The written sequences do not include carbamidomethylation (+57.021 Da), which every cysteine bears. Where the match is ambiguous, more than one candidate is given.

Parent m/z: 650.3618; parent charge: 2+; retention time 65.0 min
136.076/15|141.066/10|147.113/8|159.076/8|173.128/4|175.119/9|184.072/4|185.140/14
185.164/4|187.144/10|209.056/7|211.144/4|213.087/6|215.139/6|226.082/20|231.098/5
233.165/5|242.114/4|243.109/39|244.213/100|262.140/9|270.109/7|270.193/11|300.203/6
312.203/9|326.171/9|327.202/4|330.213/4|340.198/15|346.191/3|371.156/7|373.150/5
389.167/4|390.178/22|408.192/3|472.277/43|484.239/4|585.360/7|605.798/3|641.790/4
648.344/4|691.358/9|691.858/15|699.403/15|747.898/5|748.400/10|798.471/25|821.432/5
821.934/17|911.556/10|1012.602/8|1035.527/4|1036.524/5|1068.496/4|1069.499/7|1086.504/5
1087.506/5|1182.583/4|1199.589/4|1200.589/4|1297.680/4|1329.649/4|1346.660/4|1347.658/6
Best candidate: GTETLVNLPLDK
Chance of being right: 0.99
Molecular formula: C57H98N14O20
Order not shown by the fragments: G1-T2, P9-L10
Peak annotations:
136.076/15 (unassigned)|141.066/10 (b2-H2O)|147.113/8 (y1)|159.076/8 (b2)|173.128/4 (unassigned)|175.119/9 (unassigned)|184.072/4 (unassigned)|185.140/14 (unassigned)
185.164/4 (unassigned)|187.144/10 (unassigned)|209.056/7 (unassigned)|211.144/4 (unassigned)|213.087/6 (unassigned)|215.139/6 (unassigned)|226.082/20 (unassigned)|231.098/5 (unassigned)
233.165/5 (unassigned)|242.114/4 (unassigned)|243.109/39 (unassigned)|244.213/100 (unassigned)|262.140/9 (y2)|270.109/7 (b3-H2O)|270.193/11 (unassigned)|300.203/6 (unassigned)
312.203/9 (unassigned)|326.171/9 (internal-PLD)|327.202/4 (internal-LVN)|330.213/4 (unassigned)|340.198/15 (unassigned)|346.191/3 (unassigned)|371.156/7 (b4-H2O)|373.150/5 (unassigned)
389.167/4 (b4)|390.178/22 (unassigned)|408.192/3 (unassigned)|472.277/43 (y4)|484.239/4 (b5-H2O)|585.360/7 (y5)|605.798/3 (unassigned)|641.790/4 (unassigned)
648.344/4 (unassigned)|691.358/9 (unassigned)|691.858/15 (unassigned)|699.403/15 (y6)|747.898/5 (unassigned)|748.400/10 (unassigned)|798.471/25 (y7)|821.432/5 (unassigned)
821.934/17 (unassigned)|911.556/10 (y8)|1012.602/8 (y9)|1035.527/4 (unassigned)|1036.524/5 (unassigned)|1068.496/4 (unassigned)|1069.499/7 (unassigned)|1086.504/5 (unassigned)
1087.506/5 (unassigned)|1182.583/4 (unassigned)|1199.589/4 (unassigned)|1200.589/4 (unassigned)|1297.680/4 (unassigned)|1329.649/4 (unassigned)|1346.660/4 (unassigned)|1347.658/6 (unassigned)

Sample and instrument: The material is from Entamoeba histolytica HM-1:IMSS. Experimental condition: strain: HM-1:IMSS; material: trophozoites; genotype: HA-EhRacM overexpression; treatment: DSP crosslinking; medium: BIS medium; extract: anti-HA co-immunoprecipitation eluate. Proteins were cut into peptides with trypsin. Instrument = Orbitrap Fusion Lumos.